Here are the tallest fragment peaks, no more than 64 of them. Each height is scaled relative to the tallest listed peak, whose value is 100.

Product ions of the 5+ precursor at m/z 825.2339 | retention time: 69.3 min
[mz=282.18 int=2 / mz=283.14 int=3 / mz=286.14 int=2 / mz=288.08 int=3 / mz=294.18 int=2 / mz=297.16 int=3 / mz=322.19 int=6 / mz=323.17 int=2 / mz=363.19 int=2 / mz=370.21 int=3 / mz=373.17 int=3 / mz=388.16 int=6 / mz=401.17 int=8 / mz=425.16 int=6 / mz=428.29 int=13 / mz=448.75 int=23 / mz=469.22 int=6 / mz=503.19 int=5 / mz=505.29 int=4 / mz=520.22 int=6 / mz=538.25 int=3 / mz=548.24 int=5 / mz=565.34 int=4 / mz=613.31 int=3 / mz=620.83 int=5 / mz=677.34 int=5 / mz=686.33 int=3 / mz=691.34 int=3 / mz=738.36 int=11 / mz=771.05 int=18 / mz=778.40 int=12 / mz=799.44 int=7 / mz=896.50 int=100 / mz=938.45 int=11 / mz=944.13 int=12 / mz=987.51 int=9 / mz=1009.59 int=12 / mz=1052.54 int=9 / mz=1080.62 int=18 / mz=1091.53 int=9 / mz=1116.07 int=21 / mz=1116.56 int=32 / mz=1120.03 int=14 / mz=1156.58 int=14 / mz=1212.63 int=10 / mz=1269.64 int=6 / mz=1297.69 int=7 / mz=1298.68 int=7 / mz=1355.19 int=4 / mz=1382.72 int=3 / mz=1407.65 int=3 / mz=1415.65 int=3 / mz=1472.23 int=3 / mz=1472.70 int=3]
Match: NGSFNPAISNIFKPTSQHYRNPSSNALVALPSFHPALK
Match confidence: high, 90%
Chemical formula: C187H285N53O53
Monoisotopic mass: 4121.1235 Da
Share of listed intensity explained: 47%
Observed mass: 4121.133 Da
Stretches of unproven order: N1-N5, P6-Y19, R20-A26, S32-F33, P35-K38
Labelled peaks: 896.50 is y8; 448.75 is y8^2; 1080.62 is y10; 428.29 is y4; 1009.59 is y9; 944.13 is b26^3; 1052.54 is b19^2; 799.44 is y7; 520.22 is b5; 469.22 is internal-PSFH; 388.16 is b4-H2O; 503.19 is b5-NH3; 505.29 is y9^2; 565.34 is y5; 283.14 is internal-NPA; 1472.23 is b27^2; 282.18 is internal-PAI; 286.14 is internal-PTS

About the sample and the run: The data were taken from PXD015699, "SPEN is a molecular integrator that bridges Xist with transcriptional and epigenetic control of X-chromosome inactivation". The sample comes from Mus musculus. Conditions of this sample: material: nuclear extract; extract: GFP-trap immunoprecipitate. Digestion of the proteins employed trypsin. MS2 spectra: HCD, acquired on Q Exactive HF-X.